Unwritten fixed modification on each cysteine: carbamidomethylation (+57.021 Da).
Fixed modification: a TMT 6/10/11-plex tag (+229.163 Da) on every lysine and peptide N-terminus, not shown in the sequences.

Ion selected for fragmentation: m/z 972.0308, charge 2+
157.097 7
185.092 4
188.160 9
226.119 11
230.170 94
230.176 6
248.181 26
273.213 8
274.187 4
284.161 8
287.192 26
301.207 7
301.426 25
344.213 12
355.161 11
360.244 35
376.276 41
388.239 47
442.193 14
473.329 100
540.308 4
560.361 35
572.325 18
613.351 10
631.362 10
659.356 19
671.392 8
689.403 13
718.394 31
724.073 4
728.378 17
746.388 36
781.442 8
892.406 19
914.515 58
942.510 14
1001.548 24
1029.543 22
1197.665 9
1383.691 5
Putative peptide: GTPSSSPVSPQESPK
Confidence in the match: 0.99
Theoretical neutral mass: 1942.0413 Da | Precursor mass error: +2.9 ppm | Intensity explained: 83% | Cleavages seen: 11 of 14 | Protein: Sorbin and SH3 domain-containing protein 1 (Sorbs1, Q62417) | Location: 50-64 | Organism: Mus musculus | Residues whose order the peaks leave open: P3-S4, P7-V8, P10-Q11
Peak identities: 157.097: int. PS-CO, 185.092: int. PS, 226.119: int. PQ, 230.170: whole tag, 284.161: int. SPV, 287.192: b_1+, 355.161: int. PQE, 360.244: a_2+, 376.276: y_1+, 388.239: b_2+, 442.193: int. SPQE, 473.329: y_2+, 560.361: y_3+, 572.325: b_4+, 631.362: a_5+, 659.356: b_5+, 671.392: y_4-H2O+, 689.403: y_4+, 718.394: a_6+, 728.378: b_6-H2O+, 746.388: b_6+, 914.515: y_6+, 942.510: b_8+, 1001.548: y_7+, 1029.543: b_9+, 1197.665: y_9+, 1383.691: b_12+

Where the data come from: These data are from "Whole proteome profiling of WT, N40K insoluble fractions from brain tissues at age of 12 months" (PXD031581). The sample was prepared from Mus musculus. The sample: run type: fraction series; material: hippocampus; time: 12 months of age; extract: RIPA-insoluble fraction (8 M urea, 2% SDS); tmt mix: wild type and N40K transgenic; fraction: 35. Protease used: trypsin. MS/MS on Q Exactive HF, fragmentation by HCD.